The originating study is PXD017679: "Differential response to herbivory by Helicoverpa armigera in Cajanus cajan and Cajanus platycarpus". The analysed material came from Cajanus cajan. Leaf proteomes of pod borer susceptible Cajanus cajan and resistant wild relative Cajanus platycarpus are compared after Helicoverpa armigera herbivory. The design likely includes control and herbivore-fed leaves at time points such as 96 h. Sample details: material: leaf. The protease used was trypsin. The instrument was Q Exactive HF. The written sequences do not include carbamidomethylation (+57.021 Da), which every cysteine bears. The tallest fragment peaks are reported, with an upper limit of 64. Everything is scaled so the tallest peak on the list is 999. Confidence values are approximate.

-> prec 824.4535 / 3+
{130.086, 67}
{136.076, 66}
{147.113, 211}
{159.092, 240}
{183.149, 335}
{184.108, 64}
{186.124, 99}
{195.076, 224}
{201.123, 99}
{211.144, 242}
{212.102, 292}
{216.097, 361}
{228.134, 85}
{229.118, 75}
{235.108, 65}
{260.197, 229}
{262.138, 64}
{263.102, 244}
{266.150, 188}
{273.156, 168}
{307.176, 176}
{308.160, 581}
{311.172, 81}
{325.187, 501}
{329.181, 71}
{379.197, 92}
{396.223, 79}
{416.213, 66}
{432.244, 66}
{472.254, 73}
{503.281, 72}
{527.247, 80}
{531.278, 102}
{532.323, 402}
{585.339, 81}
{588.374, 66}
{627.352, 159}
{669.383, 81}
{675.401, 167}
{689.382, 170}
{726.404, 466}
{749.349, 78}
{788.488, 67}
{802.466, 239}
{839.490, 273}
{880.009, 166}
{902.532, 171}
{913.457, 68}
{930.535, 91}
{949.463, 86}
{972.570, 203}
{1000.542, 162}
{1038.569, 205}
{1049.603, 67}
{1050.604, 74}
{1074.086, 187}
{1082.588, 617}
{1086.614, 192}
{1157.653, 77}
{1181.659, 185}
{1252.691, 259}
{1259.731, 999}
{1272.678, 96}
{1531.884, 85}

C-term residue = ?
It is lysine (K).

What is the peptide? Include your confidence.
NPLASETGGLSGKPLFNLSTNILK
Reliability: 99%
Competing matches: nothing close

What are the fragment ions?
147.113 [y1], 260.197 [y2], 588.374 [y5], 675.401 [y6], 788.488 [y7], 902.532 [y8], 1049.603 [y9], 1259.731 [y11], 1531.884 [y14], 880.009 [y17^2], 930.535 [y18^2], 1038.569 [y20^2], 1074.086 [y21^2], 212.102 [b2], 325.187 [b3], 396.223 [b4], 130.086 [y1-NH3], 195.076 [b2-NH3], 307.176 [b3-H2O], 308.160 [b3-NH3], 379.197 [b4-NH3], 184.108 [a2], 183.149 [internal PL-CO], 186.124 [internal GK], 201.123 [internal LS], 211.144 [internal PL], 216.097 [internal TN], 228.134 [internal NL], 273.156 [internal SGK], 311.172 [internal TNI-H2O], 329.181 [internal TNI], 416.213 [internal NLST], 472.254 [internal PLFN], 585.339 [internal PLFNL], 1050.604 [y9 13C]

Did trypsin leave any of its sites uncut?
Missed cleavages: none.